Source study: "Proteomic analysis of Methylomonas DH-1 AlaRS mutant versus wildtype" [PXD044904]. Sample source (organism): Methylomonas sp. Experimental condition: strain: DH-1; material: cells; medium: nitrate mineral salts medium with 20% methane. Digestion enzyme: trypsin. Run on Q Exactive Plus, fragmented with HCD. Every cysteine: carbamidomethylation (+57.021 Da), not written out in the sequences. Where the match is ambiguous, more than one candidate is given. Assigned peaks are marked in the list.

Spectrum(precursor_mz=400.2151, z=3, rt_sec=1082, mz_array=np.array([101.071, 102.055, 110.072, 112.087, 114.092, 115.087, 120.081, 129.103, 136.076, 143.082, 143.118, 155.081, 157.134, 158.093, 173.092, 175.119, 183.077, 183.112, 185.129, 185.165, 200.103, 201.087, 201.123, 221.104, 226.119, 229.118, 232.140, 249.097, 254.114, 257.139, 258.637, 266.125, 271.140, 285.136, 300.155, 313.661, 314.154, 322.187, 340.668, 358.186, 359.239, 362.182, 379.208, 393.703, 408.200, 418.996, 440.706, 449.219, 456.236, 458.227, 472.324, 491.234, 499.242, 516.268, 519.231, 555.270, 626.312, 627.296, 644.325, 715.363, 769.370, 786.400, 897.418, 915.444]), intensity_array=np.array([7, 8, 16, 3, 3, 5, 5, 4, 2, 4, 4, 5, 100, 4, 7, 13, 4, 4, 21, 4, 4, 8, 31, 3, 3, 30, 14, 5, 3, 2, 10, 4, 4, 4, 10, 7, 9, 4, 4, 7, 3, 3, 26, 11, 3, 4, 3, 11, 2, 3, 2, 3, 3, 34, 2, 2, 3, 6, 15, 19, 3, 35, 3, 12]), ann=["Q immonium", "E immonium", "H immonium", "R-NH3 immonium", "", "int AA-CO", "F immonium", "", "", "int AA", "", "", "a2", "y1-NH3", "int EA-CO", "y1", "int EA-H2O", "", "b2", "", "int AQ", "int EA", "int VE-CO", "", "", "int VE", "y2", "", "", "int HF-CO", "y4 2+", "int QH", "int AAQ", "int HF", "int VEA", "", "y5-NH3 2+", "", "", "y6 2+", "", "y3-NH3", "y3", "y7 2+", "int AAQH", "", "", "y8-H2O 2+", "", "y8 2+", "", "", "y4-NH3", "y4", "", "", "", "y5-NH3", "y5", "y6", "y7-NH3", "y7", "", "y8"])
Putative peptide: AIVEAAQHFGR (very likely, 95%)
Monoisotopic mass: 1197.6255 Da
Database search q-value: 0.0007
Neutral mass: 1197.623 Da
Residues the ladder does not order: A1-I2